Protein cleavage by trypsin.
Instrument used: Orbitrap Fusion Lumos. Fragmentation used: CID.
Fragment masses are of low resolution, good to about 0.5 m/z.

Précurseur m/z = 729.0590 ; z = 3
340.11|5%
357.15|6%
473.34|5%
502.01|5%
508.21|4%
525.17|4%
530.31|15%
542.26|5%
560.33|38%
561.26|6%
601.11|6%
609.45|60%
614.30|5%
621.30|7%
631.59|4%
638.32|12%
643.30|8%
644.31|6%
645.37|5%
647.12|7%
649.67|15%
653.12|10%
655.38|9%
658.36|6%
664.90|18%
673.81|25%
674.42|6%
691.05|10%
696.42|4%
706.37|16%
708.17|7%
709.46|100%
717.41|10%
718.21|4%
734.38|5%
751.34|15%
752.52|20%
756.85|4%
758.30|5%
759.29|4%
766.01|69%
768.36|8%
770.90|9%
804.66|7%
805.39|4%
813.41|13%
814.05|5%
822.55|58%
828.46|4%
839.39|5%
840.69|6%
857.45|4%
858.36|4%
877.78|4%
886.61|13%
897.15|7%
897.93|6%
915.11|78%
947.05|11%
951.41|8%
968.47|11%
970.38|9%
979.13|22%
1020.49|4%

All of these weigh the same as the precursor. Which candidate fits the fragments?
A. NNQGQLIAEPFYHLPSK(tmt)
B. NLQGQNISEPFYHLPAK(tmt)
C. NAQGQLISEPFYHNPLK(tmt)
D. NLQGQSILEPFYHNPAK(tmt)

A fits best.

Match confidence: 99%
Assignments: 340.11 is b3-NH3, 357.15 is b3, 542.26 is b5, 560.33 is y3, 561.26 is y3 13C, 609.45 is y8(2+), 638.32 is b6-NH3, 653.12 is y15(3+), 655.38 is b6, 664.90 is y9-H2O(2+), 673.81 is y9(2+), 709.46 is y10(2+), 751.34 is b7-NH3, 766.01 is y11(2+), 768.36 is b7, 813.41 is b14(2+), 822.55 is y12(2+), 839.39 is b8, 886.61 is y13(2+), 915.11 is y14(2+), 968.47 is b9, 979.13 is y15(2+)